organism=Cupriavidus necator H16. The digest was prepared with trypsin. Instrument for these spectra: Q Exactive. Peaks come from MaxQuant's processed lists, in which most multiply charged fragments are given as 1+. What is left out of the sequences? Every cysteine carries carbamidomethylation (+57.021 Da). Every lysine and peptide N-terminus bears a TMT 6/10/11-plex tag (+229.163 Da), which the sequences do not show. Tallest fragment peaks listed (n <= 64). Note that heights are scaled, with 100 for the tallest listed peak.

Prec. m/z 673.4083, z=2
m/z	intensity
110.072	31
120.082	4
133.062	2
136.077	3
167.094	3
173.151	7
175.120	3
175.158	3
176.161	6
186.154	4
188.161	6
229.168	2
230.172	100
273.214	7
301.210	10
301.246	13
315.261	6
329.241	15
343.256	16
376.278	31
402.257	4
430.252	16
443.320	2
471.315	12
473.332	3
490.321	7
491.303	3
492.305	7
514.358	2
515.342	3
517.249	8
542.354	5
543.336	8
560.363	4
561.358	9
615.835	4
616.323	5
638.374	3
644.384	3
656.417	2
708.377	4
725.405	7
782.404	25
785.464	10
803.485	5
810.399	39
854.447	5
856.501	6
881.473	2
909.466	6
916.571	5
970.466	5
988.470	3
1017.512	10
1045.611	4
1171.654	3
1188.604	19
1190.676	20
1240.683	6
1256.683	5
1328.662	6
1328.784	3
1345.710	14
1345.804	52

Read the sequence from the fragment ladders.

The uncharged mass of the precursor at m/z 673.4083 (2+) is 1344.802 Da.

Here is the y series, read from the C-terminus and starting from water plus a proton (19.018):
y1 376.278: +357.260 = K(+229.16)
y2 490.321: +114.043 = N
y3 561.358: +71.037 = A
y5 803.485: +242.127 = a gap, perhaps E + L/I
y6 916.571: +113.086 = L/I
y7 1045.611: +129.040 = E
MH+ - last y ion: 300.20 = A with the terminal +229.16

From a start of one proton (1.007), the b ions read from the N-terminal end:
b1 301.210: +300.203 = A with the terminal +229.16
b2 430.252: +129.042 = E
b3 543.336: +113.084 = L/I
b5 785.464: +242.128 = a gap, perhaps E + L/I
b6 856.501: +71.037 = A
Subtract the last b ion from the whole peptide (MH+, less water): 471.30 = a gap, perhaps K(+229.16) + N

Result: AEL{242.128}ANK, incomplete where a mass is shown. I and L are not distinguished.

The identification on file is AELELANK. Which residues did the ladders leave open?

242.128 = EL (calculated 242.127)
Whole peptide: calculated 1344.802 Da, measured 1344.802.

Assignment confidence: 99%
Fragment assignments: 230.172 [whole tag], 273.214 [a1], 301.210 [b1], 376.278 [y1], 402.257 [a2], 430.252 [b2], 490.321 [y2], 515.342 [a3], 543.336 [b3], 561.358 [y3], 785.464 [b5], 803.485 [y5], 856.501 [b6], 916.571 [y6], 1045.611 [y7]